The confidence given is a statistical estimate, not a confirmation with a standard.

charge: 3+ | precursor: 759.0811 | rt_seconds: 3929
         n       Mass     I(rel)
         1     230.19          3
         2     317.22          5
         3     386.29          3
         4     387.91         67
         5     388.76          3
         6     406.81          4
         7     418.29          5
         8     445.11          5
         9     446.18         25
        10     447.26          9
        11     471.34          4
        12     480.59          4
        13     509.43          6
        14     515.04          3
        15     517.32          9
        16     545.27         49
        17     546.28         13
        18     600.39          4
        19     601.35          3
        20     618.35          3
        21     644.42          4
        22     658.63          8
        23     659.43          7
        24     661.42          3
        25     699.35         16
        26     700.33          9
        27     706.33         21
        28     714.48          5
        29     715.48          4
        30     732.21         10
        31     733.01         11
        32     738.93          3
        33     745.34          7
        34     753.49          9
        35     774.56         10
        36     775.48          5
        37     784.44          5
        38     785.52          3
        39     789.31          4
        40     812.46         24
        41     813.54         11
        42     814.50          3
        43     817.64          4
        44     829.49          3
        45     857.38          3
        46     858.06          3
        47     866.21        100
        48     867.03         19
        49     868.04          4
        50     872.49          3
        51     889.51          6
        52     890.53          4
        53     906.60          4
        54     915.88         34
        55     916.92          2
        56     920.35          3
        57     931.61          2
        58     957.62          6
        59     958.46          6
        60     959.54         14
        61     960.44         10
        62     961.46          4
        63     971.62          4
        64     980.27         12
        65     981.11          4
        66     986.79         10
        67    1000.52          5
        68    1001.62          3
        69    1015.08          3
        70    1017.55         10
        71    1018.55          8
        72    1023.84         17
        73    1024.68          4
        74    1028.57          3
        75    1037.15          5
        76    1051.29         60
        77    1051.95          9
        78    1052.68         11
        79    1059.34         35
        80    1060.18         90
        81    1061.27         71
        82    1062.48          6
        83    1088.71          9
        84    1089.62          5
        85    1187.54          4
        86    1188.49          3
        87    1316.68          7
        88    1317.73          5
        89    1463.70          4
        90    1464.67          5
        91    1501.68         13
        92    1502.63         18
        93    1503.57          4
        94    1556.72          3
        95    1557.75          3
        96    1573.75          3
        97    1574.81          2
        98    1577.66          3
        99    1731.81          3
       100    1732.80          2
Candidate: (tmt)-SEVPGIFC(nem)AGADLK(tmt)ER
Conf.: 0.99
Other candidates: none in contention
Mods: a TMT 6/10/11-plex tag on the N-terminus, N-ethylmaleimide on C8 and a TMT 6/10/11-plex tag on K14; Formula: C95[13C]8H165N23[15N]2O30S; Calculated mass: 2274.2084 Da; Intensity explained: 52%; Bond coverage: 14 of 15; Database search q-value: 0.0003; Species: Mus musculus; Neutral mass: 2274.221 Da
Explained peaks: y3 +K(tmt)ER at 661.42 | y4 +L at 774.56 | y4 2+ at 387.91 | y5 +D at 889.51 | y7 +GA at 1017.55 | y8 +A at 1088.71 | y9 +C(nem) at 1316.68 | y10 +F at 1463.70 | y10 2+ at 732.21 | y12 2+ +GI at 817.64 | y13 2+ +P at 866.21 | y14 2+ +V at 915.88 | y15 2+ +E at 980.27 | b1 +(tmt)-S at 317.22 | b2 +E at 446.18 | b5 +VPG at 699.35 | b6 +I at 812.46 | b7 +F at 959.54 | b8 +C(nem) at 1187.54 | b12 at 1501.68 | b14 2+ +LK(tmt) at 986.79 | b15 2+ +E at 1051.29 | y5-NH3 at 872.49 | y7-NH3 at 1000.52 | a2 at 418.29 | a3 at 517.32 | a6 at 784.44 | b3 or y8 2+ at 545.27 | b2 isotope at 447.26 | y4 isotope at 775.48 | b6 isotope at 813.54 | y5 isotope at 890.53 | y7-NH3 isotope at 1001.62 | y7 isotope at 1018.55 | y8 isotope at 1089.62 | b8 isotope at 1188.49 | y9 isotope at 1317.73

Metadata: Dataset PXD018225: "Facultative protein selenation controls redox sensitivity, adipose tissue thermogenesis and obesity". organism=Mus musculus. Proteins were proteolysed with trypsin. Instrument used: LTQ Orbitrap Velos. Fragmentation used: CID. Fragment masses are of low resolution, good to about 0.5 m/z.